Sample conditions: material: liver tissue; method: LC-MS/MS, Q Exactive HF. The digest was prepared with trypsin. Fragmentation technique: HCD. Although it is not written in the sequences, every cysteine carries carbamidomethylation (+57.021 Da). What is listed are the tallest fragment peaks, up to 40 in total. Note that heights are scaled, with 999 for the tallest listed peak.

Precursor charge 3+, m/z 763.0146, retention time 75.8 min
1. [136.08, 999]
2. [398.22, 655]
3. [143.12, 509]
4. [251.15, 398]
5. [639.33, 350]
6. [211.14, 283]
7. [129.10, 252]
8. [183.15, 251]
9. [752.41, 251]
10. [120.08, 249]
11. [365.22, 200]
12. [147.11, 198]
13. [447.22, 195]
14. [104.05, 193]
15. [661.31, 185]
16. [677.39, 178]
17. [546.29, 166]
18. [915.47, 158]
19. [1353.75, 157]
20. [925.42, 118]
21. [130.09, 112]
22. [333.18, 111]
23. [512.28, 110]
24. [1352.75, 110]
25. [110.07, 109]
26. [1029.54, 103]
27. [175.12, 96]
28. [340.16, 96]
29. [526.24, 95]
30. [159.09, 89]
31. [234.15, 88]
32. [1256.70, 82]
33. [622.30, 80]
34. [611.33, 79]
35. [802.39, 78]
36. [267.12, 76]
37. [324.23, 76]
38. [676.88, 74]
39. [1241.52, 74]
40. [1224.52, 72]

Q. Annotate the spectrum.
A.
104.05	imm. M
129.10	y1-H2O
130.09	y1-NH3
136.08	imm. Y
147.11	y1
159.09	imm. W
183.15	a2
211.14	b2
333.18	y3
340.16	internal-PGGQ
447.22	y4
526.24	internal-PGGQW
546.29	y5
611.33	a6
622.30	b6-NH3
639.33	b6
661.31	y6
752.41	b7
915.47	b8
925.42	y8
1224.52	y11-NH3
1241.52	y11

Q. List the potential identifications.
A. LPGGQWIYMSDNYTDVNGEK
Match confidence: confident, 99%
Other possibilities: none in contention

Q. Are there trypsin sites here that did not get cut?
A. None present.

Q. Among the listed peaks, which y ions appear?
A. y1, y3, y4, y5, y6, y8 and y11.

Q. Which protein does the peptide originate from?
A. Dysferlin (DYSF, O75923), residues 960 to 979.

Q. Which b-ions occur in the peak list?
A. b2, b6, b7 and b8.